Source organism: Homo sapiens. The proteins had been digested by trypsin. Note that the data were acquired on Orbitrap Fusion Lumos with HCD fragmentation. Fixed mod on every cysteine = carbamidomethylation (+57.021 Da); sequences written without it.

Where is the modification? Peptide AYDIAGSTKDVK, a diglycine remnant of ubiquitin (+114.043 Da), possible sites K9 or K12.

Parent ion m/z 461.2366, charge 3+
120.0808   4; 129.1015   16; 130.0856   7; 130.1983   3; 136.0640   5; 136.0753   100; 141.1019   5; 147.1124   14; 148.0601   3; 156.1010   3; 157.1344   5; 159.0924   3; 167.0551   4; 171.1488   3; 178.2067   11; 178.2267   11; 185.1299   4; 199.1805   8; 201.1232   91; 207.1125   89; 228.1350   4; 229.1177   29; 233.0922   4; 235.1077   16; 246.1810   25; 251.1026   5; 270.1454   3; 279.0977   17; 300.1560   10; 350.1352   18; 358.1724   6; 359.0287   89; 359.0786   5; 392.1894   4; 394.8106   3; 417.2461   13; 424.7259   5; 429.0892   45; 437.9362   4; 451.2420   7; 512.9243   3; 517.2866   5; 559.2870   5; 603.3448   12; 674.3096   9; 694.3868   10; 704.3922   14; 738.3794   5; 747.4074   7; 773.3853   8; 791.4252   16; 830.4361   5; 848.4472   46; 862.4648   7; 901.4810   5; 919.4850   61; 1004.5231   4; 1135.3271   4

The modification is located at K9, i.e. AYDIAGSTK[+114.0429]DVK. When tested against y1 at 147.1124 and y2 at 246.1810, the placement at K9 holds and the placement at K12 does not.

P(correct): 0.99
Marked peaks: y1-18 129.10, y1-17 130.09, imm(Y) 136.08, y1 147.11, internal IA-28 157.13, internal IA 185.13, internal DI-28 201.12, a2 207.11, internal DI 229.12, b2 235.11, y2 246.18, internal YD-28 251.10, internal YD 279.10, internal DIA 300.16, b3 350.14, internal K[+114.0429]D 358.17, y7^2 424.73, y8-18^2 451.24, y4 603.34, y5 704.39, y6 791.43, y7-18 830.44, y7 848.45, y8-18 901.48, y8 919.49